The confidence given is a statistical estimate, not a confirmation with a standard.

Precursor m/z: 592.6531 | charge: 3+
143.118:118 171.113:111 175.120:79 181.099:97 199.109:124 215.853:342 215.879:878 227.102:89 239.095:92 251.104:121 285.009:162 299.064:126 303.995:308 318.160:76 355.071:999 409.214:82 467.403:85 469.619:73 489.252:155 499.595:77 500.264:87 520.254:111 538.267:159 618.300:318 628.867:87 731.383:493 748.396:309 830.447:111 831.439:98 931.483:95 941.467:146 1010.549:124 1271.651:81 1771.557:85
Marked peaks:
175.120 y1 +R
489.252 y3 +QW
618.300 y4 +E
731.383 y5 +L
830.447 y6 +V
931.483 y7 +T
538.267 b5
318.160 b6^2 +P
748.396 b7 +L
1010.549 y8-18
520.254 b5-18
Assignment: ETHGLPLPTVLEQWR (prob. 0.99)
Theoretical neutral mass: 1774.9366 Da; Precursor error: +0.5 ppm; Explained intensity: 31%; Bond coverage: 9 of 14; From protein: Acid phosphatase 6, lysophosphatidic (acp6, A8WG92); Location: 241-255; Protein's organism: Danio rerio; Neutral mass: 1774.937 Da

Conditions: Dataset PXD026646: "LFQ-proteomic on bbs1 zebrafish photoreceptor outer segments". The sample under study is from Danio rerio. The sample: material: photoreceptor outer segments (retina); genotype: bbs1 knockout; time: adult, 5 months; extract: sucrose gradient enriched outer segments. Enzymatic digestion was performed using trypsin. Recorded with HCD fragmentation (instrument: Q Exactive HF).